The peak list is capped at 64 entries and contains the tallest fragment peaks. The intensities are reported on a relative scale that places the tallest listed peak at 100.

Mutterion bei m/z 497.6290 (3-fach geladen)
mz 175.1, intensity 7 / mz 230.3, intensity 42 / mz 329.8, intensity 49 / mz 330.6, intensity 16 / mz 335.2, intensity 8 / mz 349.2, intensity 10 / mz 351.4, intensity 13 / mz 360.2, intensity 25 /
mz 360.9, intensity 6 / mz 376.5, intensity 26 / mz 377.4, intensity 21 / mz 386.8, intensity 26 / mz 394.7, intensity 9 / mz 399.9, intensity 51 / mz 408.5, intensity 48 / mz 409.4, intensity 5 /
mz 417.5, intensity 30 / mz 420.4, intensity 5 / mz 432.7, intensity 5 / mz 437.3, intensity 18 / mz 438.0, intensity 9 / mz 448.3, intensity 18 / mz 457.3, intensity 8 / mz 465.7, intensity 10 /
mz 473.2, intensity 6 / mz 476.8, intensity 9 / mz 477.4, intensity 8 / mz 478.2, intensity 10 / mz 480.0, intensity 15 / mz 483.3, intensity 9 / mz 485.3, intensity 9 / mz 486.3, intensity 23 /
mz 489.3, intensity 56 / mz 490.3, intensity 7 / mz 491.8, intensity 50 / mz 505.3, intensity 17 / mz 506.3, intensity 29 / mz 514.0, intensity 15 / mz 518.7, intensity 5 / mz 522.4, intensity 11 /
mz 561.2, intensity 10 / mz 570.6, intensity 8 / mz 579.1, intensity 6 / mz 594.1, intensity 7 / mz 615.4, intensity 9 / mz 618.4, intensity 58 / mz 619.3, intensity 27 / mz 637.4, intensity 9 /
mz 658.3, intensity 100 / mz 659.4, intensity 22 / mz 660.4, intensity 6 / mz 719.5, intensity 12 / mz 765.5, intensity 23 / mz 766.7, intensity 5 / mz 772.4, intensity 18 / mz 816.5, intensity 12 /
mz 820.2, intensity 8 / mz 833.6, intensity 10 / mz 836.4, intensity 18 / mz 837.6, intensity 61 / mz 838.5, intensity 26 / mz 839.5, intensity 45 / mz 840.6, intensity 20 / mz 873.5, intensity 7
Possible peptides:
#1 K(tmt)FITNPLLC(cam)R	fairly high, 95%
Molecular formula: C65[13C]4H116N17[15N]O16S | Calculated mass: 1489.8642 Da | Error: +0.7 ppm | Intensity explained: 47% | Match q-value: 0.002 | Protein: 40S ribosomal protein S24 (PAPYR_10156, A0ABQ8UAR0) | Taxon: Paratrimastix pyriformis
Marked peaks:
mz 175.1, intensity 7, ann y1 / mz 230.3, intensity 42, ann ? / mz 329.8, intensity 49, ann y5²⁺ / mz 330.6, intensity 16, ann ? / mz 335.2, intensity 8, ann y2 / mz 349.2, intensity 10, ann ? / mz 351.4, intensity 13, ann ? / mz 360.2, intensity 25, ann b4²⁺ /
mz 360.9, intensity 6, ann ? / mz 376.5, intensity 26, ann ? / mz 377.4, intensity 21, ann ? / mz 386.8, intensity 26, ann y6²⁺ / mz 394.7, intensity 9, ann ? / mz 399.9, intensity 51, ann ? / mz 408.5, intensity 48, ann b5-H2O²⁺ / mz 409.4, intensity 5, ann ? /
mz 417.5, intensity 30, ann b5²⁺ / mz 420.4, intensity 5, ann ? / mz 432.7, intensity 5, ann ? / mz 437.3, intensity 18, ann y7²⁺ / mz 438.0, intensity 9, ann ? / mz 448.3, intensity 18, ann y3 / mz 457.3, intensity 8, ann ? / mz 465.7, intensity 10, ann b6²⁺ /
mz 473.2, intensity 6, ann ? / mz 476.8, intensity 9, ann ? / mz 477.4, intensity 8, ann a2 / mz 478.2, intensity 10, ann ? / mz 480.0, intensity 15, ann ? / mz 483.3, intensity 9, ann ? / mz 485.3, intensity 9, ann ? / mz 486.3, intensity 23, ann ? /
mz 489.3, intensity 56, ann ? / mz 490.3, intensity 7, ann ? / mz 491.8, intensity 50, ann precursor-H2O³⁺ / mz 505.3, intensity 17, ann b2 / mz 506.3, intensity 29, ann ? / mz 514.0, intensity 15, ann ? / mz 518.7, intensity 5, ann ? / mz 522.4, intensity 11, ann b7²⁺ /
mz 561.2, intensity 10, ann y4 / mz 570.6, intensity 8, ann ? / mz 579.1, intensity 6, ann b8²⁺ / mz 594.1, intensity 7, ann ? / mz 615.4, intensity 9, ann ? / mz 618.4, intensity 58, ann b3 / mz 619.3, intensity 27, ann b3 iso1 / mz 637.4, intensity 9, ann ? /
mz 658.3, intensity 100, ann y5 / mz 659.4, intensity 22, ann y5 iso1 / mz 660.4, intensity 6, ann ? / mz 719.5, intensity 12, ann b4 / mz 765.5, intensity 23, ann ? / mz 766.7, intensity 5, ann ? / mz 772.4, intensity 18, ann y6 / mz 816.5, intensity 12, ann ? /
mz 820.2, intensity 8, ann ? / mz 833.6, intensity 10, ann b5 / mz 836.4, intensity 18, ann ? / mz 837.6, intensity 61, ann ? / mz 838.5, intensity 26, ann ? / mz 839.5, intensity 45, ann ? / mz 840.6, intensity 20, ann ? / mz 873.5, intensity 7, ann y7

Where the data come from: Taxonomy: Paratrimastix pyriformis. The sample: material: cells; tmt channels: differential centrifugation subcellular fractions (LOPIT). Cleavage enzyme: trypsin. MS2 spectra: CID, acquired on Orbitrap Fusion. Fragment m/z values are accurate only to about 0.5.